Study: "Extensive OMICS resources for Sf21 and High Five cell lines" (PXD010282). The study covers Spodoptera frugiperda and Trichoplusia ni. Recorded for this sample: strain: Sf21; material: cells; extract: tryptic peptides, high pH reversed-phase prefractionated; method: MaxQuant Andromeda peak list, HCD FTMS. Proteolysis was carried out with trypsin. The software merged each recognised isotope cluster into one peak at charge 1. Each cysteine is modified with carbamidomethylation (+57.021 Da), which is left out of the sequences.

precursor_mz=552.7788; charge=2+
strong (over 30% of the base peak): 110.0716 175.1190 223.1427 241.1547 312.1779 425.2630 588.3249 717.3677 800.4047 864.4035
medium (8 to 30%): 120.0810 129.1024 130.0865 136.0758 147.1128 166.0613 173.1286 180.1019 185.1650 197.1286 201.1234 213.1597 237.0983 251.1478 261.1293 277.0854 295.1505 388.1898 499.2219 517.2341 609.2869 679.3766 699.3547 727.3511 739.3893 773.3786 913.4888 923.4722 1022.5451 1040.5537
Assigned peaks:
175.1190	y1
312.1779	y2
425.2630	y3
588.3249	y4
717.3677	y5
864.4035	y6
241.1547	b2
388.1898	b3
517.2341	b4
295.1505	y2-NH3
699.3547	y5-H2O
800.4047	y6-CH4SO
913.4888	y7-CH4SO
223.1427	b2-H2O
499.2219	b4-H2O
213.1597	a2
261.1293	int(LM(+15.99))
277.0854	int(M(+15.99)E)
110.0716	imm H
136.0758	imm Y
Interpretation: (+27.99)-VLM(+15.99)EYIHR
Chance of being right: 90%
Competing matches: none
Mods: formylation on the N-terminus and oxidation on M3; Mass error: -0.3 ppm; Explained intensity: 73%; Backbone bonds with an ion: 6 of 7; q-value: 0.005; Precursor neutral mass: 1103.543 Da